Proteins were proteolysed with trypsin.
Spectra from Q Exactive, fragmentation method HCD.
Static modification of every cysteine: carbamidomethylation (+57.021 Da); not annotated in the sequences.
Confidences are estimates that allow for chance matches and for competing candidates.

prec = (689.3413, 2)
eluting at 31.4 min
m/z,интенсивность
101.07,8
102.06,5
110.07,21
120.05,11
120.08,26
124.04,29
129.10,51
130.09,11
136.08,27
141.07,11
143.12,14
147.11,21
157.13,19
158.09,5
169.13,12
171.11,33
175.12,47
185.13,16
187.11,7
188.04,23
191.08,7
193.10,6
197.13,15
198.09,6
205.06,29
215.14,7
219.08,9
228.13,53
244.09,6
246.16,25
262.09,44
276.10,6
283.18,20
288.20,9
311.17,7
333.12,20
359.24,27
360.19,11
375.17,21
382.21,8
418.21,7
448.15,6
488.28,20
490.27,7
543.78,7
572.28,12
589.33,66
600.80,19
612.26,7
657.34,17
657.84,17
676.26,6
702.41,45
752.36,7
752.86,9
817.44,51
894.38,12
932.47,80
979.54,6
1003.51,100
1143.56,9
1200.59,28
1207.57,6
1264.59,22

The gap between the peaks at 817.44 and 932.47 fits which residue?
It works out to 115.03, which fits aspartate (D) (residue mass 115.03).

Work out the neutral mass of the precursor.
1376.668 Da, i.e. (m/z − 1.00728) × 2.

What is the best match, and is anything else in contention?
#1 IGGM(ox)ADN(deam)ITELAR - very high

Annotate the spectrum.
102.06 immonium E, 143.12 a2, 157.13 int(LA-CO), 158.09 y1-NH3, 171.11 b2, 175.12 y1, 185.13 int(LA), 191.08 int(M(ox)A-CO), 197.13 int(IT-H2O), 205.06 int(GM(ox)), 215.14 int(IT), 219.08 int(M(ox)A), 228.13 b3, 246.16 y2, 262.09 int(GGM(ox)), 276.10 int(GM(ox)A), 311.17 b4-CH4SO, 333.12 int(GGM(ox)A), 359.24 y3, 375.17 b4, 382.21 b5-CH4SO, 488.28 y4, 589.33 y5, 612.26 b7-CH4SO, 657.34 parent-CH4SO^2, 657.84 parent-CH4SO^2 iso1, 676.26 b7, 702.41 y6, 817.44 y7, 932.47 y8, 1003.51 y9, 1143.56 y11-CH4SO, 1200.59 y12-CH4SO, 1207.57 y11, 1264.59 y12